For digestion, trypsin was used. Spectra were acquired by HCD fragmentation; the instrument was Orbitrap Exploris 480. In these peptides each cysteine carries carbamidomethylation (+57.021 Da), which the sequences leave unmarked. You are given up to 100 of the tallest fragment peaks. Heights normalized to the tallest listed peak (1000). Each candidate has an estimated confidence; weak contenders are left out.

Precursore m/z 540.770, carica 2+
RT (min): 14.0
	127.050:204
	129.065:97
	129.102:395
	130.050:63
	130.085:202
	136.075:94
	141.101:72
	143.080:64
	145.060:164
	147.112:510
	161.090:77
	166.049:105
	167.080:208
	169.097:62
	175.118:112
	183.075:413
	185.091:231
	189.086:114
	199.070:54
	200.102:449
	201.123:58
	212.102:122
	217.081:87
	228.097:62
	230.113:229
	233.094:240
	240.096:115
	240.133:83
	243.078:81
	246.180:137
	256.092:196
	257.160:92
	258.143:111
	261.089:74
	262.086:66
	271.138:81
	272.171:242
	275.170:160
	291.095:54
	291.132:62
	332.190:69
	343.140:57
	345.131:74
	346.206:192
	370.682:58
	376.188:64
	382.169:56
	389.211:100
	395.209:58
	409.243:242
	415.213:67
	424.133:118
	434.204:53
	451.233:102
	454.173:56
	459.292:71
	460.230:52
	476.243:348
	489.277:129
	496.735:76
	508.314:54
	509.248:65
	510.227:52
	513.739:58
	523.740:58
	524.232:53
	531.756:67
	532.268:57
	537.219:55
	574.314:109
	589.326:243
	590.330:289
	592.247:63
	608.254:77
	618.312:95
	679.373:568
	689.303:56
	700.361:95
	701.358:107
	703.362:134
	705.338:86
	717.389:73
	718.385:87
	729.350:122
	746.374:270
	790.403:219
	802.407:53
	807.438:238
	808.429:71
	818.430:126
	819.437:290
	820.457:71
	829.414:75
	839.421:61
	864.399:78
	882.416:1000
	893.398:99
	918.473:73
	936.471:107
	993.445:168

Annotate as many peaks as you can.
ion	m/z
y1 +K	147.112
y2 +V	246.180
y3 +Y	409.243
y4 +V	508.314
y6 +GN	679.373
y7 +Q	807.438
y8 +E	936.471
b2 +GS	145.060
y1-H2O	129.102
y1-NH3	130.085
y7-NH3	790.403
y8-H2O	918.473
y8-NH3++	460.230
b2-H2O	127.050
b3-H2O	256.092
precursor-H2O++	531.756
internal GNV	271.138
internal GNVY	434.204
Y immonium	136.075

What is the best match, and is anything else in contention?
GSEQGNVYVK
Match confidence: 0.99

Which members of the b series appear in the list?
b2.

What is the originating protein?
RRM domain-containing protein (rbm-39, Q9N368), residues 466 to 475.

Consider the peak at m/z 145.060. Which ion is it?
m/z 145.060 is assigned as b2, that is, the first 2 residues (GS), charge 1+.